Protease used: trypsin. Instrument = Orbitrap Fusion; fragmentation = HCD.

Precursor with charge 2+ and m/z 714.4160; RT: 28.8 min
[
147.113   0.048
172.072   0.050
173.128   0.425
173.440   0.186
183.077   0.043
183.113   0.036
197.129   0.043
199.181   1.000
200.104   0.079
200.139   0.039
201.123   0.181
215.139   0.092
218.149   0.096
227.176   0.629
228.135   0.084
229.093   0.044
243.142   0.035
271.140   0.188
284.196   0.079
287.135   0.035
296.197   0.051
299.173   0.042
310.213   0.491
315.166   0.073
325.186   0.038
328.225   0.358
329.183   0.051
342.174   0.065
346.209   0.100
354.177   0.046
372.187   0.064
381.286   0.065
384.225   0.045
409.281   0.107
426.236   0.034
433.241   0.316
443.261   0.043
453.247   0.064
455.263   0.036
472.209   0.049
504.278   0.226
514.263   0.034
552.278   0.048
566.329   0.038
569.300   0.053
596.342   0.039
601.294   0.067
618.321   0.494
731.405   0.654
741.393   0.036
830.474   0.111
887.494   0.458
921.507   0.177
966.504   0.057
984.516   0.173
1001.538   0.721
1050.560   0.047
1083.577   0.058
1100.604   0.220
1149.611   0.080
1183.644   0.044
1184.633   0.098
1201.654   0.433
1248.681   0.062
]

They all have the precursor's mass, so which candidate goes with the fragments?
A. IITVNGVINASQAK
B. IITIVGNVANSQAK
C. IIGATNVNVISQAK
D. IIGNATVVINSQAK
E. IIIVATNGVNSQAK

A fits best.

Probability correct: 99%
Annotated peaks: y1 147.113 | int. NG 172.072 | int. IT-H2O 197.129 | a2 199.181 | y2-H2O 200.139 | y2-NH3 201.123 | int. IT 215.139 | y2 218.149 | b2 227.176 | int. IN 228.135 | int. VNG 271.140 | int. ASQ 287.135 | int. INA 299.173 | b3-H2O 310.213 | int. TVN 315.166 | b3 328.225 | y3-NH3 329.183 | y3 346.209 | int. TVNG 372.187 | int. NGVI 384.225 | b4-H2O 409.281 | y4 433.241 | y5 504.278 | y6-NH3 601.294 | y6 618.321 | y7 731.405 | y8 830.474 | y9 887.494 | y10-NH3 984.516 | y10 1001.538 | y11-NH3 1083.577 | y11 1100.604 | y12-H2O 1183.644 | y12-NH3 1184.633 | y12 1201.654
Probably co-isolated: AQELINNIVVEPEVGKTYK (3+, m/z 715.39): b2 200.104 | y5 596.342 | y8 921.507 | y10 1149.611 | y11 1248.681